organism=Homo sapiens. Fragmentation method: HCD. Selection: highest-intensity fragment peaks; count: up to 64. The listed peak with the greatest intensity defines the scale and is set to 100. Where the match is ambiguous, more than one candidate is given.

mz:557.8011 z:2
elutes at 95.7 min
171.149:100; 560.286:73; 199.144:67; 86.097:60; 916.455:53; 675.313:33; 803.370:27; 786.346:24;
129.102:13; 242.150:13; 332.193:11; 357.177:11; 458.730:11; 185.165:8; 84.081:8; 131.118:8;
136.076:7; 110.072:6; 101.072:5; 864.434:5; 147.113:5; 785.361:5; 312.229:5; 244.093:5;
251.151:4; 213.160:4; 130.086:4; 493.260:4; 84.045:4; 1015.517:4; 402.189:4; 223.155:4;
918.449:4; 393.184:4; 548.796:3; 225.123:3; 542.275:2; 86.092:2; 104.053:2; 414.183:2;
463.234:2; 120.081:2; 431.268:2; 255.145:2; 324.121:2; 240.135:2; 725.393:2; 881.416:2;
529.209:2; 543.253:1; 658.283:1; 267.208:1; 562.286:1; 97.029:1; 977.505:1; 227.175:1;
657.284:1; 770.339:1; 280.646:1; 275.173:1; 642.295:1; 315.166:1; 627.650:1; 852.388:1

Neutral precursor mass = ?
That works out to 1113.588 Da: (m/z − 1.00728) × 2.

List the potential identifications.
- VVIQDPMGQK - 99%

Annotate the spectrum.
84.05  Imm-Q-NH3
84.08  Imm-K-NH3
86.10  Imm-L/I
101.07  Imm-Q
104.05  Imm-M
129.10  y1-H2O
130.09  y1-NH3
147.11  y1
171.15  a2
185.17  internal VI-CO
199.14  b2
213.16  internal VI
242.15  internal IQ
244.09  internal QD
275.17  y2
280.65  y5²⁺
312.23  b3
315.17  y3-NH3
332.19  y3
357.18  internal IQD
393.18  y7-H2O²⁺
402.19  y7²⁺
414.18  internal PMGQ
458.73  y8²⁺
463.23  y4
548.80  precursor-H2O²⁺
560.29  y5
658.28  y6-NH3
675.31  y6
785.36  y7-H2O
786.35  y7-NH3
803.37  y7
916.46  y8
1015.52  y9

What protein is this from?
Filamin-A (FLNA, P21333), residues 418 to 427.

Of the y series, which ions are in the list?
y1, y2, y3, y4, y5, y6, y7, y8 and y9.

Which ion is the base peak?
The identity of the m/z 171.149 peak is a2: the first 2 residues (VV), charge 1+, minus CO.